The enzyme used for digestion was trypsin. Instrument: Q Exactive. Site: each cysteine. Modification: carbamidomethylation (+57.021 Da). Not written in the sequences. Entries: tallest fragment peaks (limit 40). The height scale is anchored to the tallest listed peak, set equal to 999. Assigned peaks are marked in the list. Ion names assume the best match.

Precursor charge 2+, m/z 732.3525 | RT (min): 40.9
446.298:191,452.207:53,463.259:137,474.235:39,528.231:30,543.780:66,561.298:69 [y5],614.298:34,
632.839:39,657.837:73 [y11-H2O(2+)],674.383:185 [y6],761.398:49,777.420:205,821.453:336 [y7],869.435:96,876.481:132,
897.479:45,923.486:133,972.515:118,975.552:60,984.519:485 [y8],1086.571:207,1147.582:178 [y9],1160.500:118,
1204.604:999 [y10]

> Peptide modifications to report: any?
No.

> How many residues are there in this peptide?
Residues: 12.

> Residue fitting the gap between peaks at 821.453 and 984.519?
The two peaks differ by 163.066; this matches tyrosine (Y), residue mass 163.063.

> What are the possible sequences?
  MQGYYFLDISAR - 90%